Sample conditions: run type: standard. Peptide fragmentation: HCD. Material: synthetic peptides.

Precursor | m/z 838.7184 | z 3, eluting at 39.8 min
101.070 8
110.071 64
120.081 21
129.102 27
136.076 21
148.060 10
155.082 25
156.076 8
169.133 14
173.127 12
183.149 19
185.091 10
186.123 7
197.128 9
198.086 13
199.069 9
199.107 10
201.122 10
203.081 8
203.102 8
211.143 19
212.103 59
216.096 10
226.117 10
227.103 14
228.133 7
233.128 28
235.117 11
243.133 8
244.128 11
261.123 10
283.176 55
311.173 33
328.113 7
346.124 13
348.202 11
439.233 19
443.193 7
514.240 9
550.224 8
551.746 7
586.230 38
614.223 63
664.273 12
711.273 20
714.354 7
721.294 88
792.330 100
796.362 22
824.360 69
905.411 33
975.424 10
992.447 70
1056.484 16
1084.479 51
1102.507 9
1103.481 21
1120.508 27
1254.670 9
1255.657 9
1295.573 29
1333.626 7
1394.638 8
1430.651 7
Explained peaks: 148.060 -> y1 +E, 550.224 -> y4 +RDM, 664.273 -> y5 +N, 721.294 -> y6 +G, 792.330 -> y7 +A, 905.411 -> y8 +L, 992.447 -> y9 +S, 1120.508 -> y10 +Q, 1333.626 -> y13 +GGV, 1430.651 -> y14 +P, 346.124 -> b3 +DTE, 614.223 -> b5 +MH, 711.273 -> b6 +P, 824.360 -> b7 +I, 1084.479 -> b9 +PY, 1295.573 -> b12 +PGG, 1394.638 -> b13 +V, 975.424 -> y9-NH3, 1102.507 -> y10-H2O, 1103.481 -> y10-NH3, 551.746 -> y10-H2O++, 199.069 -> b2-H2O, 328.113 -> b3-H2O, 796.362 -> b15-H2O++, 586.230 -> a5, 1056.484 -> a9, 155.082 -> internal PG, 173.127 -> internal SL-CO, 183.149 -> internal PI-CO, 198.086 -> internal QS-H2O, 201.122 -> internal SL, 211.143 -> internal PI, 212.103 -> internal PGG, 216.096 -> internal QS, 228.133 -> internal VQ, 233.128 -> internal PY-CO, 235.117 -> internal HP, 261.123 -> internal PY, 311.173 -> internal PGGV, 348.202 -> internal HPI, 439.233 -> internal PGGVQ, 101.070 -> Imm-Q, 110.071 -> Imm-H, 136.076 -> Imm-Y
Proposed peptides:
#1 DTEMHPIPYPGGVQSLAGNRDME	99%
Formula: C106H164N30O37S2; Monoisotopic mass: 2513.1315 Da; Error: +0.7 ppm; Explained intensity: 81%